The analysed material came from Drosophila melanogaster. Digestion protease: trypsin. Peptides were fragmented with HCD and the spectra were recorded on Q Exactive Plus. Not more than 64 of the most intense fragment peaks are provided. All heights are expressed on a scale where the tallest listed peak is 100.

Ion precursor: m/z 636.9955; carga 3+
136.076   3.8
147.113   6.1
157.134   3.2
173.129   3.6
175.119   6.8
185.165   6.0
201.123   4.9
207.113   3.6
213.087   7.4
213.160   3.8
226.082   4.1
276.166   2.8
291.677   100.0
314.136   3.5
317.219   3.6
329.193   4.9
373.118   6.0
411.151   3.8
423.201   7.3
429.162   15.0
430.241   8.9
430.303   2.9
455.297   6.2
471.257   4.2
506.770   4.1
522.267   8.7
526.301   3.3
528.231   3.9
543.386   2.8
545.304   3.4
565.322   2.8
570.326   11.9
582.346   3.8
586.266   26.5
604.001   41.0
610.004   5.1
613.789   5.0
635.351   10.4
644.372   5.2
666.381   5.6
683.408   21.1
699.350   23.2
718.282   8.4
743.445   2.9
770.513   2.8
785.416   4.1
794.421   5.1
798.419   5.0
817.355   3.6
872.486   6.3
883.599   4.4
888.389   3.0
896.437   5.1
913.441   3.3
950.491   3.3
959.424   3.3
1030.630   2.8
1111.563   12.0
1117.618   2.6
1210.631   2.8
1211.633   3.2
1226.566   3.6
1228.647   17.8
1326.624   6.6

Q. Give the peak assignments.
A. 175.119 (y1+ +R); 276.166 (y2+ +T); 423.201 (y3+ +M[+15.9949]); 586.266 (y4+ +Y); 699.350 (y5+ +L); 798.419 (y6+ +V); 913.441 (y7+ +D); 1226.566 (y10+ +PDT); 613.789 (y10++); 471.257 (b4+); 570.326 (b5+ +V); 683.408 (b6+ +L); 1111.563 (b10+); 1210.631 (b11+ +V); 522.267 (y4-CH4SO+); 635.351 (y5-CH4SO+); 950.491 (y8-CH4SO+); 666.381 (b6-NH3+); 201.123 (a2+); 314.136 (internal-PDT); 429.162 (internal-PDTD); 455.297 (internal-LKNV); 528.231 (internal-PDTDV); 136.076 (immonium Y); 1211.633 (b11+ 13C)

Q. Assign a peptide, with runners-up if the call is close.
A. DLKNVLPDTDVLYM[+15.9949]TR (secure, 99%)

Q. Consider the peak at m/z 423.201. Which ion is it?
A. The peak at m/z 423.201 belongs to y3+, i.e. the last 3 residues (MTR), charge 1+.

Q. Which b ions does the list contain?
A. b4, b5, b6, b10 and b11.

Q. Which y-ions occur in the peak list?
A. y1, y2, y3, y4, y5, y6, y7 and y10.

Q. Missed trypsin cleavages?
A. 1 in total, after K3.